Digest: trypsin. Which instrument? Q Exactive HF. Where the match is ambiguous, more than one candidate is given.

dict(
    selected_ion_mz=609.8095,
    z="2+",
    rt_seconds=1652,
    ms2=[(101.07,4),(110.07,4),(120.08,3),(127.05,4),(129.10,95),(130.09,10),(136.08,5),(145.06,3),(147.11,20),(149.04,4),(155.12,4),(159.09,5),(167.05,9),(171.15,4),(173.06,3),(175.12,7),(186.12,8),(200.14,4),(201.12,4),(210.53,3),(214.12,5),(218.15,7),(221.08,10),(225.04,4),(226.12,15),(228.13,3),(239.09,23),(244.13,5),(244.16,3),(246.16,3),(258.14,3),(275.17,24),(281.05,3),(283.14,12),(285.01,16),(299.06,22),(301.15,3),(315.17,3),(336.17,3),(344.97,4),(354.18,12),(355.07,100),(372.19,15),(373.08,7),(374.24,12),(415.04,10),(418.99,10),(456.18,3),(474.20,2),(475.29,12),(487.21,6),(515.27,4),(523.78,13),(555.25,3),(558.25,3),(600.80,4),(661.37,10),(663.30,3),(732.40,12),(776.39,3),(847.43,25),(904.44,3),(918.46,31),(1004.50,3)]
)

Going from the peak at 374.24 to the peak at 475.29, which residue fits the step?
Gap: 101.05 | Match: threonine (T) | Residue mass: 101.05

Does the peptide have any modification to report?
No modification to report.

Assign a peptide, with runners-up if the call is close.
{"GDKADAWTVGAK": "99%"}

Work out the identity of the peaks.
- 147.11: y1
- 218.15: y2
- 275.17: y3
- 374.24: y4
- 475.29: y5
- 661.37: y6
- 732.40: y7
- 847.43: y8
- 918.46: y9
- 523.78: y10 2+
- 173.06: b2
- 301.15: b3
- 372.19: b4
- 487.21: b5
- 558.25: b6
- 129.10: y1-H2O
- 130.09: y1-NH3
- 200.14: y2-H2O
- 201.12: y2-NH3
- 258.14: y3-NH3
- 515.27: y10-NH3 2+
- 283.14: b3-H2O
- 354.18: b4-H2O
- 145.06: a2
- 600.80: precursor-H2O 2+
- 228.13: int(VGA)
- 315.17: int(DKA)
- 474.20: int(DAWT)
- 159.09: imm. W

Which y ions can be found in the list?
y1, y2, y3, y4, y5, y6, y7, y8, y9 and y10.